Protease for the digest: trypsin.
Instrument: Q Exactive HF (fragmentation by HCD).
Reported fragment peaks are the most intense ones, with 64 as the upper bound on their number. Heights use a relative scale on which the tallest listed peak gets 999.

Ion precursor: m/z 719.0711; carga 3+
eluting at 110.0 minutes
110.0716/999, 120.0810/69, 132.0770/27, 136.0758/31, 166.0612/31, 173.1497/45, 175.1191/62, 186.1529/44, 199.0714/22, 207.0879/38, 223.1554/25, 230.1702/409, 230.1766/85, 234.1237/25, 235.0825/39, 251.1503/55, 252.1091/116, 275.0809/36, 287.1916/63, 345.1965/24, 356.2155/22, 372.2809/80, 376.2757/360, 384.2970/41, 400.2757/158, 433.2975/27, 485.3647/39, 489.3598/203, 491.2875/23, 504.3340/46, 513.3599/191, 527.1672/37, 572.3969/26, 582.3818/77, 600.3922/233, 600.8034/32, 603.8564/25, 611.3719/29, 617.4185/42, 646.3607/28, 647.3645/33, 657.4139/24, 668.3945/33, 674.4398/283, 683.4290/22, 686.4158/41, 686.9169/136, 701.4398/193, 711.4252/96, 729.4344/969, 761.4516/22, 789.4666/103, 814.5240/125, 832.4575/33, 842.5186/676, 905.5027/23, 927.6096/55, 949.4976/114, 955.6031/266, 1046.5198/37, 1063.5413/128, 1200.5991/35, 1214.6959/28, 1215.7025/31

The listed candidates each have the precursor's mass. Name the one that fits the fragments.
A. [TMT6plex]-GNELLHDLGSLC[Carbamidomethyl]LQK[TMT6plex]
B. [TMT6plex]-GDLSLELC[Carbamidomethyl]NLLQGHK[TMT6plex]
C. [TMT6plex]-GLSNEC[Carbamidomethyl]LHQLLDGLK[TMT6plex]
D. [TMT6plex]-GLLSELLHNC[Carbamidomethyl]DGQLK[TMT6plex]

Best fit: D
How many b and y ions does each candidate match? 4 for A, 2 for B, 4 for C and 17 for D.

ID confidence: confident, 99%
Identified fragments: 110.07 imm(H) | 223.16 internal LH-CO | 230.17 intact tag | 251.15 internal LH | 252.11 internal HN | 275.08 internal NC[Carbamidomethyl] | 287.19 b1 | 356.22 internal ELL | 372.28 a2 | 376.28 y1 | 400.28 b2 | 485.36 a3 | 489.36 y2 | 513.36 b3 | 527.17 internal HNC[Carbamidomethyl]D | 572.40 a4 | 582.38 b4-H2O | 600.39 b4 | 600.80 y8 2+ | 603.86 b9 2+ | 617.42 y3 | 657.41 y4-NH3 | 674.44 y4 | 701.44 a5 | 711.43 b5-H2O | 729.43 b5 | 789.47 y5 | 814.52 a6 | 842.52 b6 | 927.61 a7 | 949.50 y6 | 955.60 b7 | 1046.52 y7-NH3 | 1063.54 y7 | 1200.60 y8